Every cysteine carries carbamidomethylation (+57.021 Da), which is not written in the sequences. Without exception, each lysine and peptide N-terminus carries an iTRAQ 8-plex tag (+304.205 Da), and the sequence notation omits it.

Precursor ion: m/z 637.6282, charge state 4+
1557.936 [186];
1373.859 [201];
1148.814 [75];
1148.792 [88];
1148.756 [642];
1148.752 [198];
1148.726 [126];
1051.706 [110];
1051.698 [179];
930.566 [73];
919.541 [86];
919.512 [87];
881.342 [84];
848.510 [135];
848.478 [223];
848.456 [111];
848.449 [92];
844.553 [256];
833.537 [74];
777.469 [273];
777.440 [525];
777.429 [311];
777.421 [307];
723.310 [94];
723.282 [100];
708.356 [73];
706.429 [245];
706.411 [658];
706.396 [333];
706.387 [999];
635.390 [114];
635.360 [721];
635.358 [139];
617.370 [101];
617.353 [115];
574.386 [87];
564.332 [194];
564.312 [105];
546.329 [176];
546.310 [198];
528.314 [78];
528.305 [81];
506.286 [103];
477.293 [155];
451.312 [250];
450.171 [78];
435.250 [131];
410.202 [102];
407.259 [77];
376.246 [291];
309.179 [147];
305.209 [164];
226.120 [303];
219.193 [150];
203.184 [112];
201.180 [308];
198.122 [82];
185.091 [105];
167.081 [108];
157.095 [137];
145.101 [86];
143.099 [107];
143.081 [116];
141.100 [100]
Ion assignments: 451.31 is y_1+ +K, 1051.71 is y_4+ +PAK, 1148.76 is y_5+ +P, 1373.86 is y_7+ +PQ, 1557.94 is y_9+ +PS, 376.25 is b_1+ +A, 477.29 is b_2+ +T, 564.33 is b_3+ +S, 635.36 is b_4+ +A, 706.41 is b_5+ +A, 777.44 is b_6+ +A, 848.48 is b_7+ +A, 919.51 is b_8+ +A, 546.31 is b_3-H2O+, 617.35 is b_4-H2O+, 410.20 is internal PSPQ, 305.21 is whole tag
Plausible peptides:
1) ATSAAAAAAPSPQPPAKK (prob. 99%)
Modifications: only the fixed ones
Molecular formula: C92[13C]21H191N30[15N]3O32
Calculated monoisotopic mass: 2546.4948 Da
Error: -4.4 ppm
Backbone bonds with an ion: 13 of 17
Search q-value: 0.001

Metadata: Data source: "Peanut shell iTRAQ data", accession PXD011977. The sample originates from Arachis hypogaea. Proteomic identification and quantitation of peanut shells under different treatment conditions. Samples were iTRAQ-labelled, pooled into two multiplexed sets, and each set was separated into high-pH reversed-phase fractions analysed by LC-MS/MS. The sample: run type: fraction series; material: shell; extract: high-pH reversed-phase peptide fraction; itraq channels: mixed treatment conditions. Proteins were proteolysed with trypsin. The data come from TripleTOF 5600.